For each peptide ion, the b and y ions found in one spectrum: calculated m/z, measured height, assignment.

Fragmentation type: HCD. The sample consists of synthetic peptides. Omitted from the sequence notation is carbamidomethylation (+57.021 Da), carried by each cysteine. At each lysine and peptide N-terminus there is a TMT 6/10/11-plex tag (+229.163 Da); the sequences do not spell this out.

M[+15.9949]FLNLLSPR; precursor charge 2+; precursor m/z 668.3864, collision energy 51
mz:175.119 int:100 (y1); mz:272.172 int:86 (y2); mz:350.211 int:2 (y6^2+); mz:359.204 int:25 (y3); mz:377.206 int:22 (b1); mz:472.288 int:19 (y4);
mz:524.274 int:22 (b2); mz:585.372 int:14 (y5); mz:637.358 int:10 (b3); mz:699.415 int:10 (y6); mz:751.401 int:17 (b4); mz:812.499 int:12 (y7);
mz:959.567 int:15 (y8)

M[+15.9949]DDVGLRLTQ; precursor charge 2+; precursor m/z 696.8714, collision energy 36
mz:147.076 int:32 (y1); mz:248.124 int:32 (y2); mz:361.208 int:3 (y3); mz:377.206 int:8 (b1); mz:492.233 int:8 (b2); mz:516.771 int:5 (b7^2+);
mz:517.309 int:7 (y4); mz:573.313 int:3 (b8^2+); mz:607.260 int:22 (b3); mz:623.837 int:6 (b9^2+); mz:687.415 int:16 (y6); mz:706.328 int:9 (b4);
mz:763.349 int:9 (b5); mz:786.483 int:100 (y7); mz:876.433 int:4 (b6); mz:901.510 int:41 (y8); mz:1016.537 int:22 (y9)

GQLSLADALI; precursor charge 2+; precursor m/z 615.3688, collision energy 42
mz:132.102 int:8 (y1); mz:245.186 int:13 (y2); mz:287.192 int:7 (b1); mz:415.250 int:49 (b2); mz:528.334 int:50 (b3); mz:615.366 int:100 (b4);
mz:728.450 int:39 (b5); mz:799.488 int:12 (b6); mz:914.514 int:97 (b7); mz:985.552 int:17 (b8)

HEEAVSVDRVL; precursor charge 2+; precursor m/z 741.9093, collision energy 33
mz:367.229 int:50 (b1); mz:387.271 int:100 (y3); mz:496.272 int:33 (b2); mz:625.314 int:33 (b3); mz:626.828 int:100 (b9^2+); mz:688.399 int:17 (y6);
mz:696.351 int:33 (b4); mz:795.420 int:50 (b5); mz:858.504 int:33 (y8); mz:882.452 int:17 (b6); mz:987.547 int:33 (y9); mz:1096.547 int:50 (b8);
mz:1116.589 int:50 (y10)

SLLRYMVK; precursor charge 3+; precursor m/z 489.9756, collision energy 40
mz:317.202 int:24 (b1); mz:350.239 int:52 (b4^2+); mz:376.276 int:100 (y1); mz:430.286 int:62 (b2); mz:431.771 int:5 (b5^2+); mz:475.344 int:81 (y2);
mz:497.291 int:10 (b6^2+); mz:519.820 int:5 (y6^2+); mz:543.370 int:29 (b3); mz:546.826 int:10 (b7^2+); mz:576.362 int:10 (y7^2+); mz:606.385 int:33 (y3);
mz:769.448 int:24 (y4)